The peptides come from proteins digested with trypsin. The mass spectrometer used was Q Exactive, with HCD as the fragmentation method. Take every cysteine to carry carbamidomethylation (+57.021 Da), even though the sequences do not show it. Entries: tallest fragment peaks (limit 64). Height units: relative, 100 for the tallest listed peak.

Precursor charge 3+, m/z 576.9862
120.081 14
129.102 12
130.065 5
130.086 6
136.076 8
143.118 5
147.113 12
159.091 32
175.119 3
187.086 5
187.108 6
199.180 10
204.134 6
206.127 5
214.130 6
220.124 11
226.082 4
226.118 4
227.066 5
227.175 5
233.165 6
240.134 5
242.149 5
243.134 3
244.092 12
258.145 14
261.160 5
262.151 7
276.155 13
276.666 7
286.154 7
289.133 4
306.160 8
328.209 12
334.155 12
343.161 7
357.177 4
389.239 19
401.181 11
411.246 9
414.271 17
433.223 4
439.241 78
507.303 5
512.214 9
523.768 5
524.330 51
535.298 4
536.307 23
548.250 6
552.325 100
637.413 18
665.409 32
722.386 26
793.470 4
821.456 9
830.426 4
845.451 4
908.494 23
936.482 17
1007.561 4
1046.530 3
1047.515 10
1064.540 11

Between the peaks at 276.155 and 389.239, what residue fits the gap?
The gap amounts to 113.084; the matching residue is leucine or isoleucine (L/I) at residue mass 113.084.

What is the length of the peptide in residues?
The peptide has 14 residues.

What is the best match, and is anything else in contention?
RGPQLLQDVWFLEK (prob. 0.99)

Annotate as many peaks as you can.
imm. F at 120.081; y1-H2O at 129.102; y1-NH3 at 130.086; y1 at 147.113; imm. W at 159.091; internal LL-CO at 199.180; b2 at 214.130; b4++ at 220.124; internal PQ at 226.118; internal LL at 227.175; internal FL-CO at 233.165; internal QL at 242.149; internal LE at 243.134; internal QD at 244.092; y2-H2O at 258.145; internal FL at 261.160; y2 at 276.155; b5++ at 276.666; internal VW at 286.154; internal WF-CO at 306.160; internal WF at 334.155; internal QDV at 343.161; internal LQD at 357.177; y3 at 389.239; internal DVW at 401.181; a4 at 411.246; internal VWF at 433.223; b4 at 439.241; y8-H2O++ at 523.768; a5 at 524.330; b5-NH3 at 535.298; y4 at 536.307; internal DVWF at 548.250; b5 at 552.325; a6 at 637.413; b6 at 665.409; y5 at 722.386; b7 at 793.470; y6 at 821.456; b8 at 908.494; y7 at 936.482; b9 at 1007.561; y8-H2O at 1046.530; y8-NH3 at 1047.515; y8 at 1064.540

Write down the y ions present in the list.
y1, y2, y3, y4, y5, y6, y7 and y8.

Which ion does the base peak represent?
m/z 552.325 is labelled b5, which refers to the first 5 residues (RGPQL), charge 1+.